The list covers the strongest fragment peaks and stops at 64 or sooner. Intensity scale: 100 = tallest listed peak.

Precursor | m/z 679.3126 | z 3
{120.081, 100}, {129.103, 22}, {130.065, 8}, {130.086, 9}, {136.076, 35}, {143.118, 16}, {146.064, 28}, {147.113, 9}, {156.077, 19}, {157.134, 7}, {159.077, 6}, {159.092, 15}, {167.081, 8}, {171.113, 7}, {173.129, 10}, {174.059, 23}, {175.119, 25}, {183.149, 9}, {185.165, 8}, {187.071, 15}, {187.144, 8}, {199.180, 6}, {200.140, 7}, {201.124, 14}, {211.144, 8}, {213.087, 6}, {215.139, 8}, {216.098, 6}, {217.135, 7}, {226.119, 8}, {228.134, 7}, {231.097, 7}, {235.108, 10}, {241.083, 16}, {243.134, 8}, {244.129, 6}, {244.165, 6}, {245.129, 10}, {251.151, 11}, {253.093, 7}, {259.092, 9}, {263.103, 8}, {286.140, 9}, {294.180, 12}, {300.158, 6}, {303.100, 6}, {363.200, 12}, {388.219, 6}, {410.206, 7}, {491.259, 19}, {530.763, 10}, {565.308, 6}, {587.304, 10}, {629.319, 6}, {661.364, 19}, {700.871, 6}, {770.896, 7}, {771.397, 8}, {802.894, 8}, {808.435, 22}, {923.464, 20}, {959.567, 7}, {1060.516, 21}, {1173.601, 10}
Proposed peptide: [Acetyl]-MEEGM[Oxidation]NILHDFGIQSTR
Confidence: 99%
Precursor mass error: +1.0 ppm; Explained intensity: 61%; Cleavages seen: 12 of 16; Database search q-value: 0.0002; Order not shown by the fragments: G4-M5, N6-I7, G12-I13, S15-T16
Labelled peaks:
120.081  imm(F)
143.118  GI-CO internal
146.064  a1
159.077  EG-CO internal
171.113  GI internal
174.059  b1
175.119  y1
187.071  EG internal
200.140  NI-CO internal
216.098  QS internal
228.134  NI internal
231.097  EE-CO internal
235.108  DF-CO internal
241.083  EE-H2O internal
251.151  LH internal
253.093  HD internal
259.092  EE internal
263.103  DF internal
303.100  b2
363.200  y3
491.259  y4
530.763  y9++
587.304  y10++
661.364  y6
700.871  y12++
770.896  y14-CH4SO++
771.397  y14-CH4SO++ isotope
802.894  y14++
808.435  y7
923.464  y8
1060.516  y9
1173.601  y10

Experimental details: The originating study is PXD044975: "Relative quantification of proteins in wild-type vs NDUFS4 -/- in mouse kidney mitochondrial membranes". The sample was prepared from Mus musculus. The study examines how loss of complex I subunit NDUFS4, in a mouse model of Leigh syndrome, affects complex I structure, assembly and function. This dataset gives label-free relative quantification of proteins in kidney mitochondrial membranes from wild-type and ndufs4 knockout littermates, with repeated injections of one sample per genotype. Recorded for this sample: material: kidney mitochondrial membranes; genotype: wild type; health: healthy; time: age 4-5 weeks. Digestion protease: trypsin. Measured on Q Exactive HF (HCD).